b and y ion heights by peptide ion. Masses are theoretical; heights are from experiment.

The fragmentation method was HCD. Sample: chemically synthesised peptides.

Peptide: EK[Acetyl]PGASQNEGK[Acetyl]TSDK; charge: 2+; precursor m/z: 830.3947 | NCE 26
<pre>
- 680.821 : 1000 y13²⁺
- 1360.634 : 270 y13
- 300.155 : 150 b2
- 1135.523 : 60 y10
- 450.219 : 30 y4
- 677.346 : 30 y6
- 349.172 : 20 y3
- 920.432 : 20 y8
- 1048.491 : 20 y9
- 1263.581 : 20 y12
- 525.267 : 10 b5
- 765.873 : 10 y14²⁺
- 806.389 : 10 y7
- 1206.560 : 10 y11
</pre>

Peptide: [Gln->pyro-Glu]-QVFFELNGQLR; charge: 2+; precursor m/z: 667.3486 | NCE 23
<pre>
- 700.410 : 1000 y6
- 587.326 : 870 y5
- 829.453 : 780 y7
- 634.287 : 480 b5
- 358.176 : 450 b3
- 505.245 : 440 b4
- 473.283 : 350 y4
- 562.298 : 310 y9²⁺
- 488.764 : 270 y8²⁺
- 976.521 : 230 y8
- 288.203 : 190 y2
- 175.119 : 170 y1
- 747.371 : 100 b6
- 416.262 : 40 y3
</pre>

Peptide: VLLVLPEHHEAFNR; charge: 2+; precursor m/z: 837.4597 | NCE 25
<pre>
- 1136.523 : 1000 y9
- 326.244 : 370 b3
- 568.765 : 310 y9²⁺
- 425.312 : 300 b4
- 625.307 : 220 y10²⁺
- 731.383 : 210 y12²⁺
- 1249.607 : 190 y10
- 213.160 : 170 b2
- 674.841 : 140 y11²⁺
- 538.396 : 120 b5
- 773.369 : 110 y6
- 910.428 : 60 y7
- 1348.676 : 60 y11
- 636.310 : 50 y5
- 507.267 : 40 y4
- 787.926 : 40 y13²⁺
- 175.119 : 30 y1
- 1039.470 : 30 y8
- 1461.760 : 30 y12
- 289.162 : 20 y2
- 436.230 : 20 y3
- 455.718 : 20 y7²⁺
- 901.551 : 20 b8
- 1238.689 : 20 b11
- 1499.801 : 20 b13
</pre>

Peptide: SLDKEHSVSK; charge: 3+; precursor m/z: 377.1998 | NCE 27
<pre>
- 465.238 : 1000 y8²⁺
- 147.113 : 250 y1
- 234.145 : 230 y2
- 201.123 : 220 b2
- 407.725 : 210 y7²⁺
- 521.780 : 210 y9²⁺
- 420.245 : 190 y4
- 686.347 : 170 y6
- 557.304 : 140 y5
- 492.243 : 70 b9²⁺
- 355.677 : 60 b6²⁺
- 333.213 : 40 y3
- 279.156 : 30 y5²⁺
- 316.150 : 20 b3
- 343.677 : 20 y6²⁺
- 448.727 : 20 b8²⁺
- 814.442 : 20 y7
- 444.245 : 10 b4
- 710.347 : 10 b6
- 797.379 : 10 b7
</pre>

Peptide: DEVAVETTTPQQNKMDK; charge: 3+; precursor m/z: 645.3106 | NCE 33
<pre>
- 245.077 : 1000 b2
- 988.488 : 700 y8
- 344.145 : 350 b3
- 795.893 : 260 y14²⁺
- 494.748 : 250 y8²⁺
- 415.182 : 210 b4
- 710.840 : 210 y12²⁺
- 760.375 : 160 y13²⁺
- 646.319 : 150 y11²⁺
- 1089.536 : 130 y9
- 147.113 : 100 y1
- 845.427 : 90 y15²⁺
- 262.140 : 70 y2
- 1190.583 : 70 y10
- 393.180 : 60 y3
- 514.251 : 60 b5
- 545.271 : 60 y9²⁺
- 763.377 : 60 y6
- 1291.631 : 60 y11
- 595.795 : 50 y10²⁺
- 635.318 : 40 y5
- 521.275 : 20 y4
- 891.435 : 20 y7
- 1420.674 : 20 y12
</pre>

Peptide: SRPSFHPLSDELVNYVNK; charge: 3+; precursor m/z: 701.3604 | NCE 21
<pre>
- 695.864 : 1000 y12²⁺
- 712.353 : 650 b6
- 461.748 : 460 b8²⁺
- 683.841 : 320 b12²⁺
- 562.778 : 230 b10²⁺
- 627.299 : 220 b11²⁺
- 733.375 : 220 b13²⁺
- 356.680 : 210 b6²⁺
- 1180.584 : 190 y10
- 261.156 : 180 y2
- 871.928 : 180 b15²⁺
- 790.397 : 170 b14²⁺
- 736.399 : 160 y6
- 637.330 : 150 y5
- 921.463 : 150 b16²⁺
- 978.484 : 140 b17²⁺
- 505.264 : 120 b9²⁺
- 849.483 : 80 y7
- 922.489 : 80 b8
- 1093.552 : 70 y9
- 405.206 : 60 b7²⁺
- 929.970 : 60 y16²⁺
- 147.113 : 50 y1
- 244.140 : 40 b2
- 523.287 : 40 y4
- 1390.721 : 40 y12
- 360.224 : 30 y3
- 575.294 : 30 b5
- 764.394 : 30 y13²⁺
- 1293.668 : 30 y11
</pre>

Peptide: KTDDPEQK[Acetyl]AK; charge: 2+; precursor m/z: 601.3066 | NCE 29
<pre>
- 742.409 : 1000 y6
- 460.204 : 520 b4
- 1073.511 : 450 y9
- 972.463 : 300 y8
- 516.314 : 180 y4
- 147.113 : 160 y1
- 857.436 : 150 y7
- 1055.500 : 140 b9
- 345.177 : 130 b3
- 388.255 : 110 y3
- 230.150 : 100 b2
- 218.150 : 60 y2
- 645.357 : 40 y5
- 686.299 : 40 b6
- 814.358 : 40 b7
- 984.463 : 40 b8
- 371.708 : 30 y6²⁺
- 492.735 : 20 b8²⁺
</pre>